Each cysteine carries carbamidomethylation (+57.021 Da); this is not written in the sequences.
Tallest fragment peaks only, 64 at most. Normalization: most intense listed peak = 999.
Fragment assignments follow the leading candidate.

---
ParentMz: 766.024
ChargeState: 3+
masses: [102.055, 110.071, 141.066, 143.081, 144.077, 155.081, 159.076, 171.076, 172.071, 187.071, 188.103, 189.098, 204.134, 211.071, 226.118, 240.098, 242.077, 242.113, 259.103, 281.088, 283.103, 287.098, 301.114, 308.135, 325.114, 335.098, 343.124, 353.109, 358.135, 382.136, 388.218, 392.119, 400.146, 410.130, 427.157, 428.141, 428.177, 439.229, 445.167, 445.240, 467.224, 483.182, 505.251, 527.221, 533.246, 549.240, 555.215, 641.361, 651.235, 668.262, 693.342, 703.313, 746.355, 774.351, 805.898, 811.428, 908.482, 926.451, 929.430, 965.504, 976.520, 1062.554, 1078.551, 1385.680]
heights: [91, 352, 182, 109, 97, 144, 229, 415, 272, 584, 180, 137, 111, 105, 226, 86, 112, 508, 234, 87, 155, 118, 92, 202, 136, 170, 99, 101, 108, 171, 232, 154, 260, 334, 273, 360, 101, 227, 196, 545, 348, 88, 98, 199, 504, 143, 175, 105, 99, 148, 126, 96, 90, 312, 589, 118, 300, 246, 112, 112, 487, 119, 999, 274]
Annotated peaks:
1078.551: y12
805.898: y18++
187.071: b2
445.240: y5
242.113: internal-P[+15.9949]GA
533.246: internal-PGAP[+15.9949]GH
171.076: internal-P[+15.9949]G
428.141: b5-NH3
110.071: imm(H)
467.224: internal-P[+15.9949]GAPGA
908.482: y10
1385.680: y15
427.157: b5-H2O
172.071: internal-NG
926.451: y21++
259.103: internal-NGS
388.218: y4
159.076: a2
226.118: internal-GAP
308.135: internal-P[+15.9949]GH
445.167: b5
283.103: b3-H2O
668.262: b8-H2O
155.081: internal-PG
693.342: y15++
811.428: y9
965.504: y11
204.134: y2
143.081: internal-P[+15.9949]G-CO
358.135: b4
641.361: y7
144.077: internal-NG-CO
301.114: b3
102.055: imm(E)
Candidates, best first:
* GENGSP[+15.9949]GAPGAP[+15.9949]GHP[+15.9949]GPP[+15.9949]GPVGPSGK (0.70)
Precursor neutral mass: 2295.050 Da

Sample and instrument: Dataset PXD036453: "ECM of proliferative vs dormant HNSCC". The study covers Homo sapiens and Mus musculus. Sample details: strain: HEp3; material: tumor xenograft; health: head and neck squamous cell carcinoma; tumor state: proliferative; extract: decellularized ECM-enriched insoluble fraction. Protease for the digest: trypsin. Measurements were performed with LTQ Orbitrap Velos as the instrument.